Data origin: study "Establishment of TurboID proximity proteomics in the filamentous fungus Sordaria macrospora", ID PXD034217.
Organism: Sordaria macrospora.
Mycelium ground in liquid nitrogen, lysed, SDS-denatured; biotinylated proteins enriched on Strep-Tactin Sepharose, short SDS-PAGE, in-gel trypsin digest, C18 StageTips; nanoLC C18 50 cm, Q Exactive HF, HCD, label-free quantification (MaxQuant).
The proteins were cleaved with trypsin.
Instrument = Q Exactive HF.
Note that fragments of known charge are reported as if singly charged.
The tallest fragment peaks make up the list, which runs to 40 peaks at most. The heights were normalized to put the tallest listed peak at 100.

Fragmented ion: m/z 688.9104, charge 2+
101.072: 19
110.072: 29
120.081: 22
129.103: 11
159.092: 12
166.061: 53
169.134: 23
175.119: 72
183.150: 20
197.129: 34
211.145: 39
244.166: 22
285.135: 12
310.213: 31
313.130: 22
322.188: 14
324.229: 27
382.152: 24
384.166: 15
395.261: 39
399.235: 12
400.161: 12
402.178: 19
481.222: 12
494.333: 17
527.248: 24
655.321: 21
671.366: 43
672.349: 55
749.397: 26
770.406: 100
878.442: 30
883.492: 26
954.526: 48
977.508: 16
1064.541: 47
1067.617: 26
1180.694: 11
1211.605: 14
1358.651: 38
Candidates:
#1 VPLIAIPTEQAPK - very strong
Modifications: none
Calculated monoisotopic mass: 1375.8075 Da
Precursor error: -0.9 ppm
Cleavages seen: 6 of 12
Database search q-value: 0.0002
Protein match: RNB domain-containing protein (SMACR_07544, A0A8S8ZWR5)
Location: 638-650
Neutral mass: 1375.806 Da
Order not fixed by the main ion series: V1-P2, P7-A11, P12-K13
Identified fragments: {"244.166": "y2", "770.406": "y7", "883.492": "y8", "954.526": "y9", "1067.617": "y10", "1180.694": "y11", "197.129": "b2", "310.213": "b3", "494.333": "b5", "129.103": "y1-H2O", "169.134": "a2", "324.229": "internal PLI", "527.248": "internal PTEQA", "101.072": "imm. Q"}